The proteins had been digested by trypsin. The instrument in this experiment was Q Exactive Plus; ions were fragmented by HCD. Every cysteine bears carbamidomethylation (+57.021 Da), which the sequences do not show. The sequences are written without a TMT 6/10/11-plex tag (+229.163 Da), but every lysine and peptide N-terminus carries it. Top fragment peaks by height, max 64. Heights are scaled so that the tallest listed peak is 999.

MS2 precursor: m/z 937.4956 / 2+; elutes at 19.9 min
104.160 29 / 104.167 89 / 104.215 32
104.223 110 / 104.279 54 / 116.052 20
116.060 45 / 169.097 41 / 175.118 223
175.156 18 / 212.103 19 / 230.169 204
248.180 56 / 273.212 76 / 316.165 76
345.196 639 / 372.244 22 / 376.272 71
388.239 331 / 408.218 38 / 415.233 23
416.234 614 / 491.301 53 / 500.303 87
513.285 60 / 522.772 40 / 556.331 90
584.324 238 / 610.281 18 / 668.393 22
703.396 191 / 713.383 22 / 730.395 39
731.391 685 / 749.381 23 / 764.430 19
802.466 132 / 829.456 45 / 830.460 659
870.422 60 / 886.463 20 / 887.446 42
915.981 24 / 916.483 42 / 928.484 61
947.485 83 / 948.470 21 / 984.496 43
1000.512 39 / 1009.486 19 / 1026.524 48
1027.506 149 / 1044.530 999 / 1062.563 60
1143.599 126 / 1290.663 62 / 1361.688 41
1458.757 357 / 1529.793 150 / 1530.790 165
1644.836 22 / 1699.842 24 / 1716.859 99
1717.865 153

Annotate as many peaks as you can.
1044.530 [y10], 731.391 [b5], 830.460 [b6], 345.196 [b1], 416.234 [b2], 1458.757 [y14], 388.239 [a2], 584.324 [b4], 175.118 [y1], 230.169 [cleaved tag], 703.396 [a5], 1530.790 [y15 iso1], 1529.793 [y15], 1027.506 [y10-NH3], 802.466 [a6], 1143.599 [y11], 556.331 [a4], 947.485 [y9], 316.165 [internal PAF], 1290.663 [y12], 928.484 [prec-H2O^2+], 513.285 [b3], 1026.524 [y10-H2O], 169.097 [internal AP], 522.772 [y10^2+], 749.381 [y7], 415.233 [internal PAFV], 713.383 [b5-H2O]

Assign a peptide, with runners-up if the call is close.
- DAPAFVPPTSGTSLER - 99%

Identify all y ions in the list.
y1, y7, y9, y10, y11, y12, y14 and y15.

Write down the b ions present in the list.
b1, b2, b3, b4, b5 and b6.